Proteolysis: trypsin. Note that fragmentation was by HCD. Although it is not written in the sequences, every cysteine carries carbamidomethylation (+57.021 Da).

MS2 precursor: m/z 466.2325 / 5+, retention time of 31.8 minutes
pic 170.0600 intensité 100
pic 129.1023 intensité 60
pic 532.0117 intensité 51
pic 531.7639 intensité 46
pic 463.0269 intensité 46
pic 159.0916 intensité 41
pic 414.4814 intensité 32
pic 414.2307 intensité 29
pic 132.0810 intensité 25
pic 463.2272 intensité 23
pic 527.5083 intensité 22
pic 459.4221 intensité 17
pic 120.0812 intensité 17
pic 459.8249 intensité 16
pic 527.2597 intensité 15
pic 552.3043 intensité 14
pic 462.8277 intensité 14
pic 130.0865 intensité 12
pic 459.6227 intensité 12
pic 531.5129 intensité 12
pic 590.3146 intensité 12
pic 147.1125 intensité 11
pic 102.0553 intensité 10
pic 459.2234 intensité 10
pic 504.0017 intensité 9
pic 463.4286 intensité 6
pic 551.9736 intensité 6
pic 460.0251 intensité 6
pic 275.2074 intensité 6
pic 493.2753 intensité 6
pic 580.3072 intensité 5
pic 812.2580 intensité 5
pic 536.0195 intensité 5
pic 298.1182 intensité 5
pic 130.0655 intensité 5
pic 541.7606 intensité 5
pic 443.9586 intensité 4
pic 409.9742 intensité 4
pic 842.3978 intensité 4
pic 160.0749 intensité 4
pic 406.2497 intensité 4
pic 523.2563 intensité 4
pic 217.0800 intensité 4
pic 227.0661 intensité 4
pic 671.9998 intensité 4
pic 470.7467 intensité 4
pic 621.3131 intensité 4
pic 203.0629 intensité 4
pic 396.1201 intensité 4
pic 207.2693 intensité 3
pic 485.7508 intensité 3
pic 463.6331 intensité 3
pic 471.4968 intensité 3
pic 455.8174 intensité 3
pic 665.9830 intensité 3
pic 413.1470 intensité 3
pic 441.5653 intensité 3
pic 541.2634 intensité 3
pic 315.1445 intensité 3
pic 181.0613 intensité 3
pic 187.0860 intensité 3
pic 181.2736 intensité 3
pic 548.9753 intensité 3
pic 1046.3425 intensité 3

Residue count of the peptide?
19 residues long.

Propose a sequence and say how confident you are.
WQDEDGKKQLEKDFSSMKK 0.99

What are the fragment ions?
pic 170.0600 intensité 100 n/a
pic 129.1023 intensité 60 y1-H2O
pic 532.0117 intensité 51 n/a
pic 531.7639 intensité 46 n/a
pic 463.0269 intensité 46 n/a
pic 159.0916 intensité 41 imm. W
pic 414.4814 intensité 32 n/a
pic 414.2307 intensité 29 n/a
pic 132.0810 intensité 25 n/a
pic 463.2272 intensité 23 n/a
pic 527.5083 intensité 22 n/a
pic 459.4221 intensité 17 n/a
pic 120.0812 intensité 17 imm. F
pic 459.8249 intensité 16 n/a
pic 527.2597 intensité 15 n/a
pic 552.3043 intensité 14 n/a
pic 462.8277 intensité 14 p-NH3 5+
pic 130.0865 intensité 12 y1-NH3
pic 459.6227 intensité 12 n/a
pic 531.5129 intensité 12 n/a
pic 590.3146 intensité 12 y15 3+
pic 147.1125 intensité 11 y1
pic 102.0553 intensité 10 imm. E
pic 459.2234 intensité 10 n/a
pic 504.0017 intensité 9 n/a
pic 463.4286 intensité 6 n/a
pic 551.9736 intensité 6 y14 3+
pic 460.0251 intensité 6 n/a
pic 275.2074 intensité 6 y2
pic 493.2753 intensité 6 y4
pic 580.3072 intensité 5 y5
pic 812.2580 intensité 5 n/a
pic 536.0195 intensité 5 n/a
pic 298.1182 intensité 5 b2-NH3
pic 130.0655 intensité 5 n/a
pic 541.7606 intensité 5 y9-NH3 2+
pic 443.9586 intensité 4 n/a
pic 409.9742 intensité 4 n/a
pic 842.3978 intensité 4 y7
pic 160.0749 intensité 4 n/a
pic 406.2497 intensité 4 y3
pic 523.2563 intensité 4 n/a
pic 217.0800 intensité 4 n/a
pic 227.0661 intensité 4 n/a
pic 671.9998 intensité 4 n/a
pic 470.7467 intensité 4 n/a
pic 621.3131 intensité 4 n/a
pic 203.0629 intensité 4 n/a
pic 396.1201 intensité 4 n/a
pic 207.2693 intensité 3 n/a
pic 485.7508 intensité 3 y8 2+
pic 463.6331 intensité 3 n/a
pic 471.4968 intensité 3 n/a
pic 455.8174 intensité 3 n/a
pic 665.9830 intensité 3 n/a
pic 413.1470 intensité 3 b3-NH3
pic 441.5653 intensité 3 n/a
pic 541.2634 intensité 3 y9-H2O 2+
pic 315.1445 intensité 3 b2
pic 181.0613 intensité 3 n/a
pic 187.0860 intensité 3 n/a
pic 181.2736 intensité 3 n/a
pic 548.9753 intensité 3 n/a
pic 1046.3425 intensité 3 n/a

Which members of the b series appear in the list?
b2.

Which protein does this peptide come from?
Large ribosomal subunit protein uL3 (RPL3, P39023), residues 137 to 155.

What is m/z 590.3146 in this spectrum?
The annotation at m/z 590.3146 is y15 3+, which stands for the last 15 residues (DGKKQLEKDFSSMKK), charge 3+.